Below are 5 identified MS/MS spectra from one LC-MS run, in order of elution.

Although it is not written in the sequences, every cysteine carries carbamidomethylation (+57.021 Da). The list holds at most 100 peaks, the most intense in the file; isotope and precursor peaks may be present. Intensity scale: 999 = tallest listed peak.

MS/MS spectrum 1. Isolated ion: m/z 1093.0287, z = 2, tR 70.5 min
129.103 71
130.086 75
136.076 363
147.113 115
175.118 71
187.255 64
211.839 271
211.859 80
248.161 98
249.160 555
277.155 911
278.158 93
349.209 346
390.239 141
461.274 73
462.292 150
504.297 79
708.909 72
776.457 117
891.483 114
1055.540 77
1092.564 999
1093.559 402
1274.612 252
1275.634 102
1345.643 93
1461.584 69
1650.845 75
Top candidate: YLIASSGM(+15.99)AGYYDSNIITTK isolated at M+1 [0.99]
Modifications: oxidation on M8
Theoretical neutral mass: 2183.0456 Da
Share of listed intensity explained: 54%
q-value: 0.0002
Neutral mass: 2184.043 Da (M+1 peak)
Peak labels: 277.16 [b2], 249.16 [a2], 136.08 [Imm-Y], 349.21 [y3], 462.29 [y4], 390.24 [b3], 776.46 [y7], 147.11 [y1], 891.48 [y8], 248.16 [y2], 278.16 [b2 isotope], 130.09 [y1-NH3], 461.27 [b4], 129.10 [y1-H2O]

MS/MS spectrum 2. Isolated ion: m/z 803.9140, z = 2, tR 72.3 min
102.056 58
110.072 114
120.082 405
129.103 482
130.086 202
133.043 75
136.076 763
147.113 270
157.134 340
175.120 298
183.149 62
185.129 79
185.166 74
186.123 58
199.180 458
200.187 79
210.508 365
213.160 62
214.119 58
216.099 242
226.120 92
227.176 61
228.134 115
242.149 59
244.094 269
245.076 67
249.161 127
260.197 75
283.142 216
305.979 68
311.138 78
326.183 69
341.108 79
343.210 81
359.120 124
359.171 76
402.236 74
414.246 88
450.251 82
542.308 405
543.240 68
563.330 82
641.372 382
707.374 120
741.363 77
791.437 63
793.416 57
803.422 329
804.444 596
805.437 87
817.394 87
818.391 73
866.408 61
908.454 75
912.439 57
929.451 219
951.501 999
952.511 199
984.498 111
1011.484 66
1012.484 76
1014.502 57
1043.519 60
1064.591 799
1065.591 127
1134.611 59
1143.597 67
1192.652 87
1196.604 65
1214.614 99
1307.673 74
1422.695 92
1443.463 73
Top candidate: ALDN(+0.98)QIFYVGAAPAR [0.98]
Modifications: deamidation on N4
Theoretical neutral mass: 1605.8151 Da
Share of listed intensity explained: 52%
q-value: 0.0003
Neutral mass: 1605.813 Da
Peak labels: 951.50 [y9], 1064.59 [y10], 136.08 [Imm-Y], 120.08 [Imm-F], 542.31 [y6], 641.37 [y7], 157.13 [a2], 175.12 [y1], 244.09 [internal N(+0.98)Q], 216.10 [internal N(+0.98)Q-CO], 283.14 [internal FY-CO], 952.51 [y9 isotope], 1065.59 [y10 isotope], 359.12 [internal DN(+0.98)Q], 228.13 [internal VGA], 1422.70 [y13], 414.25 [y4], 1192.65 [y11], 343.21 [y3], 185.13 [b2], 311.14 [internal FY], 1307.67 [y12], 326.18 [y3-NH3], 543.24 [b5], 242.15 [internal QI]

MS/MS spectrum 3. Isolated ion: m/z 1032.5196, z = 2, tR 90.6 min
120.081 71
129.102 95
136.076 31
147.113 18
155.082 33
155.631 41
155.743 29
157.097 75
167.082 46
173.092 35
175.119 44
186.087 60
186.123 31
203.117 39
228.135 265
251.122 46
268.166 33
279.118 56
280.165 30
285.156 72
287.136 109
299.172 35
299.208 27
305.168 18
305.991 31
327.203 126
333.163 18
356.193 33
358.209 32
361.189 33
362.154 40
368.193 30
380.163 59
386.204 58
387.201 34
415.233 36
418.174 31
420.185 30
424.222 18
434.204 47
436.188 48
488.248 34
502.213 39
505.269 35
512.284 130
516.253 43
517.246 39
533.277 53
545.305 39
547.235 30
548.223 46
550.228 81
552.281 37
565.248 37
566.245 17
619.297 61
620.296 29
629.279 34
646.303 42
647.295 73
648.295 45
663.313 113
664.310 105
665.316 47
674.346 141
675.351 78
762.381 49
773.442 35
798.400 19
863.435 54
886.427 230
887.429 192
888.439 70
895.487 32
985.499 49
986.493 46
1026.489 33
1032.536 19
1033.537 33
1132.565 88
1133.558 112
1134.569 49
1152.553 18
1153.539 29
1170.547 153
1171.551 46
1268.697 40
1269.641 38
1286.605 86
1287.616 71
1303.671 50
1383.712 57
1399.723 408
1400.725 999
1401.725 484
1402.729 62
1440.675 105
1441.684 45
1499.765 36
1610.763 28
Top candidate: FMTANVPGIFVPDEQIER isolated at M+1 [0.99]
Modifications: none
Theoretical neutral mass: 2062.0194 Da
Share of listed intensity explained: 52%
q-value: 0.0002
Neutral mass: 2063.025 Da (M+1 peak)
Peak labels: 1400.73 [y12 isotope], 1401.73 [y12 2nd isotope], 1399.72 [y12], 886.43 [y7], 887.43 [y7 isotope], 674.35 [y5], 287.14 [y2-NH3], 1132.57 [y9], 675.35 [y5 isotope], 647.30 [b6-NH3], 285.16 [internal ANV], 120.08 [Imm-F], 888.44 [y7 2nd isotope], 1402.73 [y12 3rd isotope], 380.16 [b3], 386.20 [internal TANV], 279.12 [b2], 985.50 [y8], 251.12 [a2], 548.22 [b5-NH3], 648.30 [b6-NH3 isotope], 175.12 [y1], 646.30 [b6-H2O], 362.15 [b3-H2O], 545.31 [y4], 565.25 [b5], 415.23 [internal PGIF], 268.17 [internal PGI], 418.17 [internal MTAN], 547.24 [b5-H2O], 368.19 [internal NVPG], 798.40 [y14-NH3 2+]

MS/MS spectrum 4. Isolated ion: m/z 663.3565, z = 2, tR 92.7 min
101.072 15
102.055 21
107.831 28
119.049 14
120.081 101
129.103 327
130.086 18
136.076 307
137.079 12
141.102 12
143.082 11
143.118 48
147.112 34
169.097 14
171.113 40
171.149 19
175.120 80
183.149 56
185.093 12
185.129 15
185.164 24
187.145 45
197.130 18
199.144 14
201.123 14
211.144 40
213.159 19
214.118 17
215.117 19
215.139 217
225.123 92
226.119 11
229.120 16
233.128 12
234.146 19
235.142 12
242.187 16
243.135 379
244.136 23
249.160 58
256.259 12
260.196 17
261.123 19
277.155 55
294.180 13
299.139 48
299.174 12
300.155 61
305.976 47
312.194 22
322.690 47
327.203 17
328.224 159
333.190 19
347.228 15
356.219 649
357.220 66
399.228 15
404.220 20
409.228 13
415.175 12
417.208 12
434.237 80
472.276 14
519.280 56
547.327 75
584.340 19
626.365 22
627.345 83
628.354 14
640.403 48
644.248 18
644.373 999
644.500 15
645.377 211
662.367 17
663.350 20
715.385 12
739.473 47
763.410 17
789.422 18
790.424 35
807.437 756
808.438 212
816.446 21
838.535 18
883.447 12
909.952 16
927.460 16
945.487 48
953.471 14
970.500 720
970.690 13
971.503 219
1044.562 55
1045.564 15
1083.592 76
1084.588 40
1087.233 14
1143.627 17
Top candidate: (+27.99)-TILYYPLTTGR [0.90]
Modifications: formylation on the N-terminus
Theoretical neutral mass: 1324.7027 Da
Share of listed intensity explained: 78%
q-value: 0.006
Neutral mass: 1324.698 Da
Peak labels: 644.37 [y6], 807.44 [y7], 970.50 [y8], 356.22 [b3], 243.14 [b2], 136.08 [Imm-Y], 971.50 [y8 isotope], 215.14 [a2], 808.44 [y7 isotope], 645.38 [y6 isotope], 328.22 [a3], 225.12 [b2-H2O], 627.35 [y6-NH3], 434.24 [y4], 175.12 [y1], 1083.59 [y9], 547.33 [y5], 357.22 [b3 isotope], 249.16 [internal LY-CO], 183.15 [internal PL-CO], 519.28 [b4], 277.16 [internal LY], 322.69 [y6 2+], 1084.59 [y9 isotope], 211.14 [internal PL], 244.14 [b2 isotope], 312.19 [internal PLT], 626.37 [y6-H2O], 102.06 [a1], 404.22 [y7 2+], 215.12 [y2-NH3], 333.19 [y3], 261.12 [internal YP], 789.42 [y7-H2O], 953.47 [y8-NH3], 294.18 [internal PLT-H2O], 137.08 [Imm-Y isotope], 233.13 [internal YP-CO], 417.21 [y4-NH3]

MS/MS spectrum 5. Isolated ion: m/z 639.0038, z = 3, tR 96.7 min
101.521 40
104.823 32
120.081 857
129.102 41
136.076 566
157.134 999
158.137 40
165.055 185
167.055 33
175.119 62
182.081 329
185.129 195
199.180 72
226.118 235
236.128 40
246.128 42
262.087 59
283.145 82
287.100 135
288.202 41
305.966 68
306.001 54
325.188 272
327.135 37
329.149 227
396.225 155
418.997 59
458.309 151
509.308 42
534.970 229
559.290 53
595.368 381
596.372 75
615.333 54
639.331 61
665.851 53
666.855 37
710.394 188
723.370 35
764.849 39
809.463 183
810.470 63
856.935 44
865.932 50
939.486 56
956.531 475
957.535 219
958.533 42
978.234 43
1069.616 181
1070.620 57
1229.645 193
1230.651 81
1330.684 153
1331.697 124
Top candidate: AIGDNLTCIFVDHGLLR isolated at M+1 [0.95] / AIGDN(+0.98)LTCIFVDHGLLR [0.05]
The extra dalton could be deamidation or an isotope peak.
Modifications: only the fixed ones
Theoretical neutral mass: 1912.9829 Da
Share of listed intensity explained: 63%
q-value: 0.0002
Neutral mass: 1913.990 Da (M+1 peak)
Peak labels, assuming the first: 157.13 [a2], 120.08 [Imm-F], 956.53 [y8], 595.37 [y5], 957.54 [y8 isotope], 185.13 [b2], 1229.65 [y10], 710.39 [y6], 809.46 [y7], 1069.62 [y9], 396.23 [y7-H2O 2+], 1330.68 [y11], 458.31 [y4], 287.10 [internal GDN], 1331.70 [y11 isotope], 1230.65 [y10 isotope], 596.37 [y5 isotope], 810.47 [y7 isotope], 175.12 [y1], 262.09 [internal TC], 1070.62 [y9 isotope], 615.33 [y10 2+], 665.85 [y11 2+], 958.53 [y8 2nd isotope], 288.20 [y2], 158.14 [a2 isotope]

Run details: Sampled organism(s): Clostridioides difficile 630. The sample: strain: 630; material: spores; extract: total spore proteins, urea 8 M. The peptides result from digestion with trypsin. Tandem mass spectra were obtained on Q Exactive HF by means of HCD fragmentation.